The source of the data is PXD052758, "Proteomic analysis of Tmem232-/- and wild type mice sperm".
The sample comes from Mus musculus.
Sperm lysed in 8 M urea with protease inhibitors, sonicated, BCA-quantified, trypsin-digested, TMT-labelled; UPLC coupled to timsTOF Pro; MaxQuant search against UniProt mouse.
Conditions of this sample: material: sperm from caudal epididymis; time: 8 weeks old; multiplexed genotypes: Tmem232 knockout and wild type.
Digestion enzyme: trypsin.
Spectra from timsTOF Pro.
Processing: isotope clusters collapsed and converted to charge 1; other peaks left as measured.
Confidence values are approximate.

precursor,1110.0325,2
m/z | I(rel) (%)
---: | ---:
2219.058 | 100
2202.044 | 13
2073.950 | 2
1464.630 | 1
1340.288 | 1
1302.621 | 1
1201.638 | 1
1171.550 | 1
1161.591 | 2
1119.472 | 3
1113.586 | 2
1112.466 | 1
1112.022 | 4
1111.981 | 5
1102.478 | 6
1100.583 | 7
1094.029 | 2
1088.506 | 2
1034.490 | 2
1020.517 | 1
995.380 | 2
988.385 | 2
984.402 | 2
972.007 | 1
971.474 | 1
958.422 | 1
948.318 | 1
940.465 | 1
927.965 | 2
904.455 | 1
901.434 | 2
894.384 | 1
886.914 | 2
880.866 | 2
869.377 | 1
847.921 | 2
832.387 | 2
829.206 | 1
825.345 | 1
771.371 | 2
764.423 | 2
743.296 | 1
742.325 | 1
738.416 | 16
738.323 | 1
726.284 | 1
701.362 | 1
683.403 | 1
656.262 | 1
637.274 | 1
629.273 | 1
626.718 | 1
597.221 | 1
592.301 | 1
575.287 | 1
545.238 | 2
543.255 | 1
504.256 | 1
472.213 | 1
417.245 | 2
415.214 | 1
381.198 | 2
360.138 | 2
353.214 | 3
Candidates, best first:
- YNSYQSFQTPQHPSFLFK (strong)
Modifications: none
Molecular formula: C105H143N25O29
Calculated mass: 2218.0484 Da
Precursor error: +0.9 ppm
Matched intensity: 56%
Bonds covered: 7 of 17
Protein: Galectin-3-binding protein (Lgals3bp, Q07797)
Location: 447-464
Species: Mus musculus
Order not shown by the fragments: Y1-N2, Y4-Q5, F7-Q8, P10-H12, P13-K18
Assigned peaks:
| m/z | ion |
|---|---|
| 656.262 | b5 |
| 738.416 | y6 |
| 743.296 | b6 |
| 927.965 | y15 2+ |
| 971.474 | y16 2+ |
| 1100.583 | y9 |
| 1119.472 | b9 |
| 1201.638 | y10 |
| 2219.058 | p |